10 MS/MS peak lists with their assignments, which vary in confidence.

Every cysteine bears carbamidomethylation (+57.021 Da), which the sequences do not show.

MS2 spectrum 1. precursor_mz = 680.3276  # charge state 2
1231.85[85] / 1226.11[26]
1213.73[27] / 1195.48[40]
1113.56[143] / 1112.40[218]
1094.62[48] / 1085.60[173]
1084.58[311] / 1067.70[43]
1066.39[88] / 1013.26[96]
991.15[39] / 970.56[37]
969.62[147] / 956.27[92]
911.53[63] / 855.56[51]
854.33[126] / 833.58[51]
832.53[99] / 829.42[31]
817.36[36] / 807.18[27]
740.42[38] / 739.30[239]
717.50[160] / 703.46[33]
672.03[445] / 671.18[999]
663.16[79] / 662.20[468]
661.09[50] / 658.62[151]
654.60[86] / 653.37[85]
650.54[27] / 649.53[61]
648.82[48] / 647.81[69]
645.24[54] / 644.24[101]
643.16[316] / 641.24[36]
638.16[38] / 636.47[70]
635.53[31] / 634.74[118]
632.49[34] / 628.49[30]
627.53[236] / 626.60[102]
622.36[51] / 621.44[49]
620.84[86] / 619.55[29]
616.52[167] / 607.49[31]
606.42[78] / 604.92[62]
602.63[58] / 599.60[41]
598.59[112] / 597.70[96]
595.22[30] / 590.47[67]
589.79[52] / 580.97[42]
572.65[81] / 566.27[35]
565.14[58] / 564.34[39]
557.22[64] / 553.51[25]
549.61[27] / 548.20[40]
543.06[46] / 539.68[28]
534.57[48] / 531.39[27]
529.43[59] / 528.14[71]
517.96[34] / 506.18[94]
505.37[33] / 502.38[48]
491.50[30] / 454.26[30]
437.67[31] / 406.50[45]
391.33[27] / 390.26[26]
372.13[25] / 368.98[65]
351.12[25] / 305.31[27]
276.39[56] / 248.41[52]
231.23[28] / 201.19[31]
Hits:
1) FKDDDGEAIVTK + a sodium ion in place of a proton (+21.982 Da) (site open) 90%
Assigned peaks:
- 506.18: b4+
- 531.39: y5+
- 643.16: b5+
- 644.24: b5+ isotope
- 671.18: parent-H2O++
- 717.50: y7+
- 854.33: y8+
- 969.62: y9+
- 970.56: y9+ isotope
- 1013.26: b9+
- 1066.39: y10-H2O+
- 1084.58: y10+
- 1085.60: y10+ isotope
- 1112.40: b10+
- 1113.56: b10+ isotope

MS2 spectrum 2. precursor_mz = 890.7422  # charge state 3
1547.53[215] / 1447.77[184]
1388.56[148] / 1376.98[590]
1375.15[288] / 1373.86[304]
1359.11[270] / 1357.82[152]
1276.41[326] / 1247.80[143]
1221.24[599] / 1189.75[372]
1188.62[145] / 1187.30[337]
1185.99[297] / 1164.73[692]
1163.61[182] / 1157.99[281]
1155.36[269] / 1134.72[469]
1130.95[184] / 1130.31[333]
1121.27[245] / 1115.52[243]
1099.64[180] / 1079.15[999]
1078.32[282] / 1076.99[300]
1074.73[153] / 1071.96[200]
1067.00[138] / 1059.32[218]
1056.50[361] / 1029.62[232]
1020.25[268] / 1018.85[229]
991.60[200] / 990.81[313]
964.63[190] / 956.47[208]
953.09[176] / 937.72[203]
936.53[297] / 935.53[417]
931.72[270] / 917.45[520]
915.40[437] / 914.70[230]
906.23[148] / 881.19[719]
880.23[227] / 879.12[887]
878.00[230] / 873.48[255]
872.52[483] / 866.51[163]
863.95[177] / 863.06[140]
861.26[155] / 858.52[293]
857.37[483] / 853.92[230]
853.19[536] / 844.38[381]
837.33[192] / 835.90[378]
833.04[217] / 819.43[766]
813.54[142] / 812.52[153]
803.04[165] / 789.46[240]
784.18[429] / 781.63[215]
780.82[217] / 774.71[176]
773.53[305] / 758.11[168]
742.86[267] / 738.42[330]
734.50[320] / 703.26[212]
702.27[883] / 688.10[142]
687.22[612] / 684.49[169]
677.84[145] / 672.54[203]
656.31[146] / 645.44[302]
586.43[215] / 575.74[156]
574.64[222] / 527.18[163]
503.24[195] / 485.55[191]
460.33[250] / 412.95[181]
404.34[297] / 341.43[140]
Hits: unassigned

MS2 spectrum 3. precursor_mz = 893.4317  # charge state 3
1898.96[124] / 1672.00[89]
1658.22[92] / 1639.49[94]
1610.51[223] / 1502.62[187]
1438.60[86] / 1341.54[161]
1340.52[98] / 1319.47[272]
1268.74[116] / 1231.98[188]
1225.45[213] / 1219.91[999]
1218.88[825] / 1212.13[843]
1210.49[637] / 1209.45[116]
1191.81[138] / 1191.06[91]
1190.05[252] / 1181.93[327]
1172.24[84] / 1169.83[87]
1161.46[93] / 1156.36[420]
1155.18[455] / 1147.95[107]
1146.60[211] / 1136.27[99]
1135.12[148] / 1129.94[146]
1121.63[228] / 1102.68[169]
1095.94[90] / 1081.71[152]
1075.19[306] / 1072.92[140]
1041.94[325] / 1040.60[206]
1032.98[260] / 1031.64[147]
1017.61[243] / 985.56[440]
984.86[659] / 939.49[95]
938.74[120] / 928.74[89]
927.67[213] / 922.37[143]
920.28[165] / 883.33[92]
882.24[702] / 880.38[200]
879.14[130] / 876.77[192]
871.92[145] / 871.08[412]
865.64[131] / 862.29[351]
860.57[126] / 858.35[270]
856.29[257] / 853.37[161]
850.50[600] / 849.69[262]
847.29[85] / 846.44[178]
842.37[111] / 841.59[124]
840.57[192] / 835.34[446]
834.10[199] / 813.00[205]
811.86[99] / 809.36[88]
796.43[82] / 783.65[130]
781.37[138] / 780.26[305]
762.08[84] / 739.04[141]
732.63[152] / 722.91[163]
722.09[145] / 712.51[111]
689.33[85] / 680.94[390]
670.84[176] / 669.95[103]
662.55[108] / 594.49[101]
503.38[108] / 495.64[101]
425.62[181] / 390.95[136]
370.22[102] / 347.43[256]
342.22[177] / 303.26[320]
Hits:
1) IQQDLINIDATDSGGELDPHGADQR 99%
Order not fixed by the main ion series: I1-Q2, D4-I6, D9-T11, S13-D18, P19-G21, A22-D23, Q24-R25
Assigned peaks:
- 303.26: y2+
- 342.22: a3+ or y6++
- 370.22: b3+
- 390.95: y7++
- 669.95: y13++
- 670.84: b12++
- 780.26: y7+
- 781.37: y7+ isotope
- 871.08: y17++
- 927.67: y18++
- 984.86: y19++
- 1095.94: b21++
- 1155.18: y22++
- 1218.88: y23++
- 1225.45: b11+
- 1340.52: b12+
- 1898.96: b18+

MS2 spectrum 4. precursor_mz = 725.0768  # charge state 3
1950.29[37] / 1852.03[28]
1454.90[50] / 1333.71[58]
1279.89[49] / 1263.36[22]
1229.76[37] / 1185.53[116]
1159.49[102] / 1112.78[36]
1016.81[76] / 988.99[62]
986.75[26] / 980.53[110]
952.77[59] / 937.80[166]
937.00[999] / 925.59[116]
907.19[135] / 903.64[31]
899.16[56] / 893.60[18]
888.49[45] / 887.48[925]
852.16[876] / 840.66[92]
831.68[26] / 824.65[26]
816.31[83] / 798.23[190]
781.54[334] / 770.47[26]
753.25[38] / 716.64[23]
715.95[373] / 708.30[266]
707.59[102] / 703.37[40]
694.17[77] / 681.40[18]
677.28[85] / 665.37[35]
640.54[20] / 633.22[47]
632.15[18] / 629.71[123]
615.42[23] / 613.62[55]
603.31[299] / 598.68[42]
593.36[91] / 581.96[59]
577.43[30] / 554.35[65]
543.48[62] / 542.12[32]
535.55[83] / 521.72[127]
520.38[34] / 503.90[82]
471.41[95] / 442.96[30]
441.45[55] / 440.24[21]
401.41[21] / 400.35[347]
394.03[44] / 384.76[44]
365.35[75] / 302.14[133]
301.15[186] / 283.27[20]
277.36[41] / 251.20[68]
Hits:
1) PVAAAGGAVAGAAQAVAGGLAAAVPGK 90%
Order not fixed by the main ion series: P1-V2, A3-A17, G18-L20, P25-K27
Assigned peaks:
- 283.27: y3-H2O+
- 301.15: y3+
- 400.35: y4+
- 401.41: y4+ isotope
- 471.41: y5+
- 577.43: b8-H2O+
- 613.62: y7+
- 840.66: y10+
- 852.16: b22++
- 887.48: b23++
- 937.00: b24++
- 980.53: y25-NH3++ or y25-H2O++
- 988.99: y25++
- 1333.71: b17+

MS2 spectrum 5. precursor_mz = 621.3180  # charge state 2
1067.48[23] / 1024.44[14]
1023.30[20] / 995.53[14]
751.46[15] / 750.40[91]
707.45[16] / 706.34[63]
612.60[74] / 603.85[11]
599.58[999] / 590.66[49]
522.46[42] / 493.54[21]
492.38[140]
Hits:
1) TPFPLGDGFIR with a sodium ion in place of a proton (+21.982 Da); the site is not settled 40%
Assigned peaks:
- 492.38: y4+
- 493.54: y4+ isotope
- 522.46: y9++
- 750.40: b7+
- 751.46: b7+ isotope
- 1067.48: b10+

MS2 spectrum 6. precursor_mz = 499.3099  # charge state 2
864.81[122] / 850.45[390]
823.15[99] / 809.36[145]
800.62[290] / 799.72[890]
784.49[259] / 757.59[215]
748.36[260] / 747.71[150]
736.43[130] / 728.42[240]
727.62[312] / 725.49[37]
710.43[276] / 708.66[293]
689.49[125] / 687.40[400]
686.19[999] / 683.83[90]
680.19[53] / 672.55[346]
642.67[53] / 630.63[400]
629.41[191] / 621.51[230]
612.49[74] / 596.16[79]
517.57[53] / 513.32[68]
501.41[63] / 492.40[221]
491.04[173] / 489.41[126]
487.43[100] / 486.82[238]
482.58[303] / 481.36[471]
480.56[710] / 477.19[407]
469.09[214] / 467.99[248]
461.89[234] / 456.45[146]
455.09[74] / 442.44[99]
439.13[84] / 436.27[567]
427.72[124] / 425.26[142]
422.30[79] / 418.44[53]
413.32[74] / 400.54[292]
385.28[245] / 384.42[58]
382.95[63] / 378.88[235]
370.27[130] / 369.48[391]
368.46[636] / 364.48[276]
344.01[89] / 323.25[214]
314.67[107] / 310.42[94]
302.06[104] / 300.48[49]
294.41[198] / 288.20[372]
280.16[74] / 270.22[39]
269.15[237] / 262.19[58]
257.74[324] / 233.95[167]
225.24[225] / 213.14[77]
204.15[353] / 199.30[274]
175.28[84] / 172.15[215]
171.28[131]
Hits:
1) TPLGQ(+0.98)VIIR 65%
Assigned peaks:
- 171.28: a2+
- 175.28: y1+
- 199.30: b2+
- 288.20: y2+
- 294.41: b3-H2O+
- 344.01: y6++
- 384.42: y3-NH3+
- 400.54: y7++
- 612.49: y5-NH3+
- 629.41: y5+
- 710.43: b7+
- 799.72: y7+
- 800.62: y7+ isotope

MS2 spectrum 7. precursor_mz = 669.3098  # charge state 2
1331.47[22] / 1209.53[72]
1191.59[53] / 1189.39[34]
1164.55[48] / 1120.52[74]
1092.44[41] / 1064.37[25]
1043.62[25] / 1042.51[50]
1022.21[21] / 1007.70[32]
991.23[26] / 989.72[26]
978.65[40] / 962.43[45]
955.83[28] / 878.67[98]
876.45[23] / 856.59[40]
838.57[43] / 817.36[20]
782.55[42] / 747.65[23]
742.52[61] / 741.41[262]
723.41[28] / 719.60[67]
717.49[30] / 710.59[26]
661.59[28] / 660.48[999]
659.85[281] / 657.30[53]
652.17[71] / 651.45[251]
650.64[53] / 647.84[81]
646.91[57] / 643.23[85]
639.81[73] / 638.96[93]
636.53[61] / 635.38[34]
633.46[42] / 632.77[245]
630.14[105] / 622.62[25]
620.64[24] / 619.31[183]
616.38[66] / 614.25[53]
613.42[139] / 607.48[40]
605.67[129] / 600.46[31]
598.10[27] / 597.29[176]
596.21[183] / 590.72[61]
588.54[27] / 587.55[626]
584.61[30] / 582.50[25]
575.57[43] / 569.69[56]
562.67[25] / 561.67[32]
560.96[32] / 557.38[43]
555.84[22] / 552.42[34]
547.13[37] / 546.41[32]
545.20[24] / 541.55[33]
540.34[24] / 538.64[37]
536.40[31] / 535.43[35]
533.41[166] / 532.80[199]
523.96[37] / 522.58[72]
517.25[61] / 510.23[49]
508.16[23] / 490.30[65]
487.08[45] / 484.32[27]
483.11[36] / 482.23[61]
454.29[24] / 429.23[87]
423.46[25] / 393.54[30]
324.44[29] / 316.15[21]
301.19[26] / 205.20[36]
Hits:
1) GTDGEHPSIGFAK plus a sodium ion in place of a proton (+21.982 Da), site not determined 90%
Assigned peaks:
- 429.23: y8++
- 454.29: a5+
- 482.23: b5+
- 532.80: y10++
- 535.43: y5+
- 587.55: b12-H2O++
- 596.21: b12++
- 619.31: b6+
- 660.48: parent-H2O++
- 719.60: y7+
- 838.57: y8-H2O+
- 856.59: y8+
- 1007.70: y9+
- 1120.52: b11+
- 1191.59: b12+

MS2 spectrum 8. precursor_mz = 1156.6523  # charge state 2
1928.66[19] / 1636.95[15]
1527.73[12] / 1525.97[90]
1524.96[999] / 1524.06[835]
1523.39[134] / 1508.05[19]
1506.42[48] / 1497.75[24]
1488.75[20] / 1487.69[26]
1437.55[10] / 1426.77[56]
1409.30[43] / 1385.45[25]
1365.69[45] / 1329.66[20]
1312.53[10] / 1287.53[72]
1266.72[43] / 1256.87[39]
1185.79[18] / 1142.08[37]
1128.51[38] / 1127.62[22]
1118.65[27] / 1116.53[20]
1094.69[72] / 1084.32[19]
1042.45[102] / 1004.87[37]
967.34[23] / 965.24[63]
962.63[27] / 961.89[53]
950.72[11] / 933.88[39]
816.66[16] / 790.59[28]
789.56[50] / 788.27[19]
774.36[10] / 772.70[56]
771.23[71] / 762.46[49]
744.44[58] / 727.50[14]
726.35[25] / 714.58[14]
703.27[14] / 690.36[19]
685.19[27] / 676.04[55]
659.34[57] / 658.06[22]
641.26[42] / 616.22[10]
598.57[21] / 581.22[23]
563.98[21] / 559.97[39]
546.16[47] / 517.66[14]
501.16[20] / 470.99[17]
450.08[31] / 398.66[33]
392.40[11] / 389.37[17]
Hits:
1) IN(+0.98)GVQYIPPTTPTLLSILSGAR 70%
2) INGVQ(+0.98)YIPPTTPTLLSILSGAR 20%
Assigned peaks, taking the likeliest candidate:
- 659.34: b6-NH3+
- 762.46: y15++
- 771.23: b7-H2O+
- 789.56: b7+
- 790.59: b7+ isotope
- 1042.45: y20++
- 1127.62: y11+
- 1365.69: b13-H2O+
- 1426.77: y14+
- 1524.06: y15+

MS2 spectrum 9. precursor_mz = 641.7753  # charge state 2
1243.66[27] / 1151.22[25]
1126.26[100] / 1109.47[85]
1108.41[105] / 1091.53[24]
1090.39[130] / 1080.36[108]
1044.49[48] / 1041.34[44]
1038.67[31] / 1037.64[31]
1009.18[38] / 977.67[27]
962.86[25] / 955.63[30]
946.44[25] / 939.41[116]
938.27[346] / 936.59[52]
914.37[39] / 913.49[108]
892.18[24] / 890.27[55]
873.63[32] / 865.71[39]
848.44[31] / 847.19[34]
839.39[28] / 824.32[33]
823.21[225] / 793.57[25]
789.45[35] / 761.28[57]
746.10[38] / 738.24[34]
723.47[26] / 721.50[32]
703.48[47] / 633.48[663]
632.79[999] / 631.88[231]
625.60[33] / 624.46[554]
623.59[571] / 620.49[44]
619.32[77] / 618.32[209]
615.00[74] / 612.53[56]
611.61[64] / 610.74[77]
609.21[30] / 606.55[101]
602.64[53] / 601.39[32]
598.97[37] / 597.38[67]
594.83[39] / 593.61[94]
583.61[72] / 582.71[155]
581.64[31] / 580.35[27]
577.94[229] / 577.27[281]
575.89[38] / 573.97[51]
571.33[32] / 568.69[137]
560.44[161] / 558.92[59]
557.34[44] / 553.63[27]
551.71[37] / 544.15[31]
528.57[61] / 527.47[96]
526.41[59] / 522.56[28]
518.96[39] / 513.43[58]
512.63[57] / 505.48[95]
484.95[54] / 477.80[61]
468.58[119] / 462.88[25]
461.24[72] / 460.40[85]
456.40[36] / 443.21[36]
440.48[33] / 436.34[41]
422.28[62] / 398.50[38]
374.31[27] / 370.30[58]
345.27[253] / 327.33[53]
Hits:
1) AFEHNSDDAVR plus a sodium ion in place of a proton (+21.982 Da), site not determined 90%
Assigned peaks:
- 345.27: y3+
- 443.21: y4-NH3+
- 460.40: y4+
- 505.48: b9++
- 557.34: y5-H2O+
- 606.55: y10++
- 632.79: parent-H2O++
- 823.21: b7+
- 824.32: b7+ isotope
- 913.49: y8+
- 914.37: y8+ isotope
- 938.27: b8+
- 939.41: b8+ isotope
- 1080.36: a10+
- 1090.39: b10-H2O+
- 1108.41: b10+
- 1109.47: b10+ isotope

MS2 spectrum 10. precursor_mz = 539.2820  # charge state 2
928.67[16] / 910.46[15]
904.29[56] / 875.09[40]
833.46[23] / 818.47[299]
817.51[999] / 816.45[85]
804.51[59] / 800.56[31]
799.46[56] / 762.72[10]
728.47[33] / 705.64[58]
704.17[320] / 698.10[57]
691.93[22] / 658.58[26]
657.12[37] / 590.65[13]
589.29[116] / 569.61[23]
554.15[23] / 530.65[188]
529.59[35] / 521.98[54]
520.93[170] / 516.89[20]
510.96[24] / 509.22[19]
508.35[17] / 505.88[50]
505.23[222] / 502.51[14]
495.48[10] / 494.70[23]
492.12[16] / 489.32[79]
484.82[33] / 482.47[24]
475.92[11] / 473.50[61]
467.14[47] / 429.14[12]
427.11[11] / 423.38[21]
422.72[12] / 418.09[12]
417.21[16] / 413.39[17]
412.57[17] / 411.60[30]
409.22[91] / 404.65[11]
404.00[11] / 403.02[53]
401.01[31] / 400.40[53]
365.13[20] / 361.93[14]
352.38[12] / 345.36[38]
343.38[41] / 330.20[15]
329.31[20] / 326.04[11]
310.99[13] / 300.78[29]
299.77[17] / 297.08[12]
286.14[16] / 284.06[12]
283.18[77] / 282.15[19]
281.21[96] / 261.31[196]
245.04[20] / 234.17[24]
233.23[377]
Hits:
1) FLIDGQ(+0.98)EVR 90%
Order not fixed by the main ion series: F1-L2, G5-E7, V8-R9
Assigned peaks:
- 233.23: a2+
- 261.31: b2+
- 409.22: y7++
- 489.32: b4+
- 530.65: parent-H2O++
- 589.29: y5+
- 704.17: y6+
- 799.46: y7-H2O+
- 804.51: b7+
- 817.51: y7+
- 818.47: y7+ isotope

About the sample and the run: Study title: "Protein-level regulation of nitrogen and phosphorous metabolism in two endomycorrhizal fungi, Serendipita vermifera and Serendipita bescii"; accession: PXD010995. organism=Serendipita vermifera MAFF 305830. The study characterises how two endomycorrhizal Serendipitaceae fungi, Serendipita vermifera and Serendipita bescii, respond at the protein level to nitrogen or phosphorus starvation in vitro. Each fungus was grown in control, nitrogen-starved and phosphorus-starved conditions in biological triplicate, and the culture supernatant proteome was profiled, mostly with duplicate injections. Enzyme used for proteolysis: trypsin. MS2 resolution: low (0.5 m/z tolerance).